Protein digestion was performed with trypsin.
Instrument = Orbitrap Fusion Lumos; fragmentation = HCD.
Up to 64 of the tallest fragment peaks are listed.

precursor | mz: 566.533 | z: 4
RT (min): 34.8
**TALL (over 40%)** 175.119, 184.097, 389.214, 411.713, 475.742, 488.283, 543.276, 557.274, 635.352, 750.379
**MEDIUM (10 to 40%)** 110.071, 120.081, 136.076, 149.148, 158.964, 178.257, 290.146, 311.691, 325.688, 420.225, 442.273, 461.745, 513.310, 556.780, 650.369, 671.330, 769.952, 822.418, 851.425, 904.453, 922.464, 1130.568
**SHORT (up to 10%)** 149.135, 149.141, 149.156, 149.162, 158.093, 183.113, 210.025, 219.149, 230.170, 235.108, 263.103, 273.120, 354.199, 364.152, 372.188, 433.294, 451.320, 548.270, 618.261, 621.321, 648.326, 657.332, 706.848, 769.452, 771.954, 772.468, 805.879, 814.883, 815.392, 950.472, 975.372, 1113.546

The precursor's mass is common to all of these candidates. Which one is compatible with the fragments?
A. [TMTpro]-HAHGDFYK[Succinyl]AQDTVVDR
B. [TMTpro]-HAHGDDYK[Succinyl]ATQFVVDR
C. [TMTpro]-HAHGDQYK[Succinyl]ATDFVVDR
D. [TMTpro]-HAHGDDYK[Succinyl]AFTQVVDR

The answer is C, [TMTpro]-HAHGDQYK[Succinyl]ATDFVVDR.

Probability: 0.90
Fragment assignments:
- 110.071: H immonium
- 120.081: F immonium
- 136.076: Y immonium
- 158.093: y1-NH3
- 175.119: y1
- 235.108: internal DF-CO
- 263.103: internal DF
- 273.120: y2-NH3
- 290.146: y2
- 325.688: b3 2+
- 354.199: b4 2+
- 364.152: internal TDF
- 372.188: y3-NH3
- 389.214: y3
- 411.713: b5 2+
- 442.273: b1
- 475.742: b6 2+
- 488.283: y4
- 513.310: b2
- 548.270: b7-H2O 2+
- 557.274: b7 2+
- 635.352: y5
- 650.369: b3
- 671.330: b8 2+
- 706.848: b9 2+
- 750.379: y6
- 805.879: b11-H2O 2+
- 814.883: b11 2+
- 815.392: b11 2+ isotope
- 822.418: b5
- 851.425: y7
- 904.453: y8-H2O
- 922.464: y8
- 950.472: b6
- 1113.546: b7